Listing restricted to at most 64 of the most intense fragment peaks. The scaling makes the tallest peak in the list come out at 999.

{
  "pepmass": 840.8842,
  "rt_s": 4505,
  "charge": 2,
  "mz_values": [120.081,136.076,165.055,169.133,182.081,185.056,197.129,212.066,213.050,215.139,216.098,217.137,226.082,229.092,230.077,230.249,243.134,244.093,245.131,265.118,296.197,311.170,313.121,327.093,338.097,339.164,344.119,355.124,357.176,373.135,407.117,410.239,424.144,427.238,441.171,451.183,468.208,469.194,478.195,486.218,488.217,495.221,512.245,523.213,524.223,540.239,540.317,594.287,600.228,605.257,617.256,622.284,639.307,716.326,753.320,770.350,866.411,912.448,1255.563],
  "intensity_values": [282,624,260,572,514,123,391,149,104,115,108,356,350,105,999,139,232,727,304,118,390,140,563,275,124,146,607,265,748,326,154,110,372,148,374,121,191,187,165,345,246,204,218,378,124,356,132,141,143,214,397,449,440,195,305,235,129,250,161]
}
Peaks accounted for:
mz,ion
136.076,immonium Y
169.133,int(PV-CO)
182.081,y1
197.129,int(PV)
212.066,b2-H2O
213.050,b2-NH3
215.139,int(LE-CO)
216.098,int(EN-CO)
217.137,int(ML-CO)
226.082,int(EN-H2O)
229.092,int(NN)
230.077,b2
243.134,int(LE)
244.093,int(EN)
245.131,int(ML)
296.197,int(PVV)
311.170,int(NPV)
313.121,y2
327.093,b3-NH3
339.164,int(LEN-H2O)
344.119,b3
355.124,int(ENE-H2O)
357.176,int(LEN)
373.135,int(ENE)
410.239,int(NPVV)
424.144,b4-NH3
427.238,int(PVVM)
441.171,b4
486.218,int(LENE)
488.217,int(MLEN)
512.245,a5
523.213,b5-NH3
540.239,b5
540.317,int(PVVML)
622.284,b6-NH3
639.307,b6
753.320,b7-NH3
770.350,b7
866.411,b8-NH3
1255.563,b11
Hits:
  DNNPVVMLENELMY [secure, 99%]
PTMs: none; Share of listed intensity explained: 79%; Cleavages seen: 9 of 13; Protein: Pyruvate dehydrogenase E1 component subunit beta, mitochondrial (Pdhb, Q9D051); Taxon: Mus musculus; Measured neutral mass: 1679.754 Da

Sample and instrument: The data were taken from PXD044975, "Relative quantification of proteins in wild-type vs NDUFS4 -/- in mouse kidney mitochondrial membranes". Sample: Mus musculus. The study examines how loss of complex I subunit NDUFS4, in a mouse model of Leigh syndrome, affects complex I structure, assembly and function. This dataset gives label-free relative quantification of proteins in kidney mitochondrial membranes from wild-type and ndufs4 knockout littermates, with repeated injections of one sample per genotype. Sample conditions: material: kidney mitochondrial membranes; genotype: wild type; health: healthy; time: age 4-5 weeks. The protease used was trypsin. Precursors were fragmented using HCD; instrument: Q Exactive HF.